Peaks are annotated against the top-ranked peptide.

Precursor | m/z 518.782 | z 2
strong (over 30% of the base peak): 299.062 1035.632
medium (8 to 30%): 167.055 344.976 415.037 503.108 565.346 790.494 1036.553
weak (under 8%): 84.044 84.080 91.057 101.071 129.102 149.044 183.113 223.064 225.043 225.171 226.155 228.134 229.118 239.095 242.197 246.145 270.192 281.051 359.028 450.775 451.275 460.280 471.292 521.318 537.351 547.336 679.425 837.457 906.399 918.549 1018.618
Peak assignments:
* 837.457 = y7
* 1036.553 = parent
* 84.044 = immonium Q-NH3
* 101.071 = immonium Q
Candidate: AQQVQQVHV
Confidence: 0.60
Observed mass: 1035.549 Da
Apparently also in the isolation window: RLPPTPKQV/2 at m/z 518.32, with y2 246.145, b2 270.192, y4 471.292, b5 565.346, b7 790.494, b8 918.549

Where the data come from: Origin (species): Homo sapiens. Conditions of this sample: run type: fraction series; strain: SK-N-MC expressing HLA-A*02:01; material: cells; health: Ewing sarcoma; treatment: untreated; extract: HLA class I peptides (bb7.2 immunoprecipitation); fraction: 2. Enzyme: none (no digestion step). What were the spectra measured on? Orbitrap Fusion.